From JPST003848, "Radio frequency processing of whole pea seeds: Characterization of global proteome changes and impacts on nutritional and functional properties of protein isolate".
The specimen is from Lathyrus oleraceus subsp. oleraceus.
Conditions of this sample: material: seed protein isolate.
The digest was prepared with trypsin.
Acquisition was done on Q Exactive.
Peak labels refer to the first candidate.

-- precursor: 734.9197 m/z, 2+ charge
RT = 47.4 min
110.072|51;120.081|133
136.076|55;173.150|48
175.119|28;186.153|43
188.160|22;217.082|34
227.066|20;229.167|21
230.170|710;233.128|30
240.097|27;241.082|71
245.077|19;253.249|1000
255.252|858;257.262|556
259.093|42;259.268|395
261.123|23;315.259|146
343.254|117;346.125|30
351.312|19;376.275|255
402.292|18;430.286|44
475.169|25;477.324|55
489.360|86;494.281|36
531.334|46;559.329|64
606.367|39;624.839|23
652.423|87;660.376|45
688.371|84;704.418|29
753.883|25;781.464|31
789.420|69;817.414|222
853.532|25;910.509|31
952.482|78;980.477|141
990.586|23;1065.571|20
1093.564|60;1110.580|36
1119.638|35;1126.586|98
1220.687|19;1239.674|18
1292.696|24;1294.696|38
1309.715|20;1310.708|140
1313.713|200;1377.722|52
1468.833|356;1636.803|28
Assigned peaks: 376.28 (y1 +K(+229.16)) | 489.36 (y2 +I) | 652.42 (y3 +Y) | 781.46 (y4 +E) | 910.51 (y5 +E) | 1126.59 (y7 +SE) | 343.25 (b1 +(+229.16)-I) | 430.29 (b2 +S) | 559.33 (b3 +E) | 688.37 (b4 +E) | 817.41 (b5 +E) | 980.48 (b6 +Y) | 1093.56 (b7 +I) | 315.26 (a1) | 402.29 (a2) | 531.33 (a3) | 660.38 (a4) | 789.42 (a5) | 952.48 (a6) | 1065.57 (a7) | 1468.83 (p) | 346.13 (internal SEE) | 475.17 (internal SEEE) | 136.08 (imm. Y) | 230.17 (tag ion)
Proposed peptides:
* (+229.16)-ISEEEYIK(+229.16) | 0.99
Chemical formula: C61[13C]8H111N11[15N]2O21
Calculated monoisotopic mass: 1467.8227 Da
Error: +1.5 ppm
Cleavages seen: 7 of 7
Species: Pisum sativum
Residues the ladder does not order: none